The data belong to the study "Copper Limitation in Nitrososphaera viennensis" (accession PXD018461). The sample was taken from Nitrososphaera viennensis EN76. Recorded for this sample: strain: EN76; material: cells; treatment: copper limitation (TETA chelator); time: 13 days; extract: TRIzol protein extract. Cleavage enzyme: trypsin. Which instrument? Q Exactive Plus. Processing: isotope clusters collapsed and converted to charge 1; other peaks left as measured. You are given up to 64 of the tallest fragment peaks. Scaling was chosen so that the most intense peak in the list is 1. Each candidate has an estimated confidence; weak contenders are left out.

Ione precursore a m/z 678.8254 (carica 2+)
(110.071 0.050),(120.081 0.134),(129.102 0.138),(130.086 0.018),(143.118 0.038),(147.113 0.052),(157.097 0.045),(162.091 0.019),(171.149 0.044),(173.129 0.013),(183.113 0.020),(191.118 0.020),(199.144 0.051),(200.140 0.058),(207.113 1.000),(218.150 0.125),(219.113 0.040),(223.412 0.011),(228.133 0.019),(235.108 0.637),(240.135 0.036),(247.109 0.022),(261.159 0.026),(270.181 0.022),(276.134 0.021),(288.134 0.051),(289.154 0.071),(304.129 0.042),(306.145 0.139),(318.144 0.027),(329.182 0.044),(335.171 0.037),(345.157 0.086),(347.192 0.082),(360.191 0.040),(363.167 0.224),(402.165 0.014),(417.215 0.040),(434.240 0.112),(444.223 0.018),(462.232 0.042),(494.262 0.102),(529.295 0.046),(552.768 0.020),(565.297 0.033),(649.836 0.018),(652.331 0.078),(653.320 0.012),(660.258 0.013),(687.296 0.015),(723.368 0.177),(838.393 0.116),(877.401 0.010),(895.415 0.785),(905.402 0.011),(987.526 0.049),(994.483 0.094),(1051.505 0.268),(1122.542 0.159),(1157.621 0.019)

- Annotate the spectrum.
    147.11 y1 +K
  218.15 y2 +A
  347.19 y3 +E
  494.26 y4 +F
  565.30 y5 +A
  652.33 y6 +S
  723.37 y7 +A
  838.39 y8 +D
  895.42 y9 +G
  994.48 y10 +V
  1051.51 y11 +G
  1122.54 y12 +A
  235.11 b2 +SF
  306.15 b3 +A
  363.17 b4 +G
  462.23 b5 +V
  129.10 y1-H2O
  130.09 y1-NH3
  200.14 y2-H2O
  329.18 y3-H2O
  877.40 y9-H2O
  552.77 y12-H2O++
  288.13 b3-H2O
  345.16 b4-H2O
  444.22 b5-H2O
  207.11 a2
  335.17 a4
  434.24 a5
  157.10 internal-GV
  191.12 internal-FA-CO
  219.11 internal-FA
  228.13 internal-AGV
  276.13 internal-FAG
  120.08 imm. F

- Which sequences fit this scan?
  SFAGVGDASAFEAK, probability 99%

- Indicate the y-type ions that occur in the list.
  y1, y2, y3, y4, y5, y6, y7, y8, y9, y10, y11 and y12.

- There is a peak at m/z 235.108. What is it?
  That peak, m/z 235.108, is b2: the first 2 residues (SF), charge 1+.

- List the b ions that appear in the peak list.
  b2, b3, b4 and b5.

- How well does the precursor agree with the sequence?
  The m/z calculates to 678.8251, so the error is +0.4 ppm.